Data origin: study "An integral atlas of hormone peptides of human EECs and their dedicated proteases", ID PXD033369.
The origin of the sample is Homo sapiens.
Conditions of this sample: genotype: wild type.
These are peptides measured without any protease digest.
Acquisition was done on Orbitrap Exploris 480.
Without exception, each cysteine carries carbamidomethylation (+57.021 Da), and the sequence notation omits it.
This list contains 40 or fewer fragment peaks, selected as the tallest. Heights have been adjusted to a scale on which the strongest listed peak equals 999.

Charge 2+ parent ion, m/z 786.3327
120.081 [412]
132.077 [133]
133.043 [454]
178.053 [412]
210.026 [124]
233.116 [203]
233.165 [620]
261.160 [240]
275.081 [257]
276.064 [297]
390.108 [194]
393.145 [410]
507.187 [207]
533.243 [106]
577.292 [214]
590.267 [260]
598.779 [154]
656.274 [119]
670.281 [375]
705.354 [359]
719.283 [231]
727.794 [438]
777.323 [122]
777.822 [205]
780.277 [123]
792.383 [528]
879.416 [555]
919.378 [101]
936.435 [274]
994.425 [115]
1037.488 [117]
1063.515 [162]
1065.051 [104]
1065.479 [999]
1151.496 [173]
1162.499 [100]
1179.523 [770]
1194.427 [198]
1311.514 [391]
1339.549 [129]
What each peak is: {"233.116": "y2", "393.145": "y3", "507.187": "y4", "780.277": "y7", "1311.514": "y11", "261.160": "b2", "577.292": "b4", "705.354": "b5", "792.383": "b6", "879.416": "b7", "936.435": "b8", "1065.479": "b9", "533.243": "b9++", "1179.523": "b10", "590.267": "b10++", "1339.549": "b11", "670.281": "b11++", "727.794": "b12++", "1162.499": "b10-NH3", "719.283": "b12-NH3++", "233.165": "a2", "1037.488": "a9", "777.323": "p-H2O++", "777.822": "p-NH3++", "275.081": "internal NC", "276.064": "internal CD", "390.108": "internal NCD", "120.081": "Imm-F", "133.043": "Imm-C(cam)"}
Candidate: FLCRQSSGENCDV, 99%
Mods: only the fixed ones
Theoretical neutral mass: 1570.6504 Da
Share of listed intensity explained: 84%
Backbone bonds with an ion: 10 of 12
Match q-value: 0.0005